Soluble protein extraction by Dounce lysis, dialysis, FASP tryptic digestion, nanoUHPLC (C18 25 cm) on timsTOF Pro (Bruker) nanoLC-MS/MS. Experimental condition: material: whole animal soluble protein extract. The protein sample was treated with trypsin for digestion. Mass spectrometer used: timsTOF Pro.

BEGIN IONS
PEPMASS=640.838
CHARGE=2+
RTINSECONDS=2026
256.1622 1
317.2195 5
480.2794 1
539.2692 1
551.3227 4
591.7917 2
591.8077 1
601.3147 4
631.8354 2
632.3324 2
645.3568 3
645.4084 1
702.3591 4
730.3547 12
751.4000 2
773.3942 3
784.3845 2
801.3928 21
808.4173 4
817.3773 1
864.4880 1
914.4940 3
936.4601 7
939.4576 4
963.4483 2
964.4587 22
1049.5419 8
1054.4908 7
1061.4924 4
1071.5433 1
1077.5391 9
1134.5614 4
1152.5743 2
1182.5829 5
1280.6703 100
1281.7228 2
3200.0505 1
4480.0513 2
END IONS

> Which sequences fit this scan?
MREIAEAYLGK, probability 99%

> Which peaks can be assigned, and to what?
317.2195 = y3, 480.2794 = y4, 551.3227 = y5, 751.4000 = y7, 864.4880 = y8, 601.3147 = b5, 730.3547 = b6, 801.3928 = b7, 964.4587 = b8, 1077.5391 = b9, 539.2692 = b9++, 1134.5614 = b10, 702.3591 = a6, 773.3942 = a7, 936.4601 = a8, 1049.5419 = a9, 631.8354 = p-H2O++, 632.3324 = p-NH3++, 1280.6703 = p